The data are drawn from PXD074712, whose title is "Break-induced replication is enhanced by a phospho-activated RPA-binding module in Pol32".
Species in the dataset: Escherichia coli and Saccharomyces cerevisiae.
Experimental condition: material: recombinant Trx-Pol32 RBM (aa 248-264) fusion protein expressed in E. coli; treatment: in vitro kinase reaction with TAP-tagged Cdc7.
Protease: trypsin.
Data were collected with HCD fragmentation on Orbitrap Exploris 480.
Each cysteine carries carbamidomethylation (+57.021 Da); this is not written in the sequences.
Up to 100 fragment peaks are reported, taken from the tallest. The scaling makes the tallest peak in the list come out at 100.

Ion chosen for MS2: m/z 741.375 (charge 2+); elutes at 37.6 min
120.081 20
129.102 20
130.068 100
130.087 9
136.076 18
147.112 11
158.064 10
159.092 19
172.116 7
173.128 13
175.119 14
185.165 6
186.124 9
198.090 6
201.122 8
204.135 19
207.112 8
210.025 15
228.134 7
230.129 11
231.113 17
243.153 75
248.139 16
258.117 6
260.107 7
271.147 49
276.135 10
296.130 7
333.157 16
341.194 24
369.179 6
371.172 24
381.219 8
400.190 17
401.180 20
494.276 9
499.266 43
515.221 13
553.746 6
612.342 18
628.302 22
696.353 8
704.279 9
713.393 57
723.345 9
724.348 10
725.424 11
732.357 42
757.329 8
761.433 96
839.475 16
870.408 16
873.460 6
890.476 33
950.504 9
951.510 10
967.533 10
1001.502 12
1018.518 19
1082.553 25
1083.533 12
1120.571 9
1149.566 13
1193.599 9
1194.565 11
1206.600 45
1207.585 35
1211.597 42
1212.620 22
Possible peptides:
1. (+26.02)-MLEDQNLISAHGK | 80%
2. something unlisted | 20%
Interpreted peaks:
- 129.102: y1-H2O
- 130.068: a1
- 130.087: y1-NH3
- 147.112: y1
- 158.064: b1
- 173.128: int(IS-CO)
- 186.124: y2-H2O
- 201.122: int(IS)
- 204.135: y2
- 228.134: int(NL)
- 243.153: a2
- 271.147: b2
- 341.194: y3
- 400.190: b3
- 499.266: y5
- 515.221: b4
- 612.342: y6
- 725.424: y7
- 732.357: p-H2O(2+)
- 757.329: b6
- 839.475: y8
- 870.408: b7
- 950.504: y9-NH3
- 951.510: y9-NH3 iso1
- 967.533: y9
- 1082.553: y10
- 1193.599: y11-H2O
- 1194.565: y11-NH3
- 1211.597: y11